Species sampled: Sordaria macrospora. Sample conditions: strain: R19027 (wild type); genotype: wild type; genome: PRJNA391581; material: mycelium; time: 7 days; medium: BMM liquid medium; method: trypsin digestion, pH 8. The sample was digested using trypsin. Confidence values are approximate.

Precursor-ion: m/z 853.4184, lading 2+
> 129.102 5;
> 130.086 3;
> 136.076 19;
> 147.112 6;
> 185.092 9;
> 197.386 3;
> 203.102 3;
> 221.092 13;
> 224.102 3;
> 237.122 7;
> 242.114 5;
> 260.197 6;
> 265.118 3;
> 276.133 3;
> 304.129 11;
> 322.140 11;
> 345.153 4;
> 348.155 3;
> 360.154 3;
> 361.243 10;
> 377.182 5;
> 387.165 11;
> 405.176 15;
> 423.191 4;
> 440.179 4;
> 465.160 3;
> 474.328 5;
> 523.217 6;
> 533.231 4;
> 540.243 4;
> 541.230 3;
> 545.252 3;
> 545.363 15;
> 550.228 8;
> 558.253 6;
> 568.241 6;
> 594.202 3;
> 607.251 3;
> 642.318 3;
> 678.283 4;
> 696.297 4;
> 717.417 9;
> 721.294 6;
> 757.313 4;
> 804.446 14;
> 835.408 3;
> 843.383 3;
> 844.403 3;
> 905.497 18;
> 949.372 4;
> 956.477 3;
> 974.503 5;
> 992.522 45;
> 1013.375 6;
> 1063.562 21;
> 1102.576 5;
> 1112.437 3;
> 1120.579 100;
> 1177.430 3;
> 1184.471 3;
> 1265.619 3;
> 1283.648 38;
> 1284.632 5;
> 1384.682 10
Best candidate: YGTTYGASTSGDALTLK
Match confidence: confident
Mods: none
Theoretical neutral mass: 1704.8206 Da
Error: +0.9 ppm
Cleavages seen: 14 of 16
Annotation:
y1-H2O	129.102
y1-NH3	130.086
imm Y	136.076
y1	147.112
internal TT-H2O	185.092
internal TT	203.102
b2	221.092
internal TY-CO	237.122
y2	260.197
internal TY	265.118
b3-H2O	304.129
b3	322.140
y3	361.243
b4-H2O	405.176
b4	423.191
y4	474.328
y5	545.363
b5-H2O	568.241
y13++	642.318
b7-H2O	696.297
y7	717.417
y8	804.446
parent-H2O++	844.403
y9	905.497
y10-H2O	974.503
y10	992.522
y11	1063.562
y12-H2O	1102.576
y12	1120.579
y13-H2O	1265.619
y13	1283.648
y14	1384.682